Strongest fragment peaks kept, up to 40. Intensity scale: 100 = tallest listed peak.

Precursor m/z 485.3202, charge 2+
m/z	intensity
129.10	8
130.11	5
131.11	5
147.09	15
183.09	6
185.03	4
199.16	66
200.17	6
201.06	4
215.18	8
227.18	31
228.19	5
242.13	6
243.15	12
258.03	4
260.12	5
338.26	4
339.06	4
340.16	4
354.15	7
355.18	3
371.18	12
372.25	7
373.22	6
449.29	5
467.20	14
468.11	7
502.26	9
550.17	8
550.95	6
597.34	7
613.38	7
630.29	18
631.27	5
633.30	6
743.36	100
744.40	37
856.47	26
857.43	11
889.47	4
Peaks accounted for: {"129.10": "y1-H2O", "147.09": "y1", "199.16": "a2", "227.18": "b2", "242.13": "y2-H2O", "243.15": "y2-NH3", "260.12": "y2", "340.16": "b3", "373.22": "y3", "502.26": "y4", "597.34": "b5", "613.38": "y5-NH3", "630.29": "y5", "631.27": "y5 M+1", "743.36": "y6", "744.40": "y6 M+1", "856.47": "y7", "857.43": "y7 M+1"}
Sequence: LLLQEILK
Estimated probability: 99%
Runners-up: n/a
Mods: none
Molecular formula: C46H84N10O12
Calculated monoisotopic mass: 968.6270 Da
Error: -1.2 ppm
Backbone bonds with an ion: 7 of 7
Protein: cDNA sequence BC034090 (BC034090, A0A087WP46)
Residues: 286-293
Neutral mass: 968.626 Da
Order not shown by the fragments: none

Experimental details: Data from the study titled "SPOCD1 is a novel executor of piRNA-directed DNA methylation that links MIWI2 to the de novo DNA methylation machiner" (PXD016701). organism=Mus musculus. Sample conditions: material: foetal testis; time: embryonic day 16.5; genotype: Spocd1 HA-tagged (Spocd1HA/+); treatment: benzonase; extract: anti-HA immunoprecipitation. The protease here was trypsin. Acquisition details: instrument Orbitrap Fusion Lumos, fragmentation HCD. Fragment tolerance: 0.5 m/z.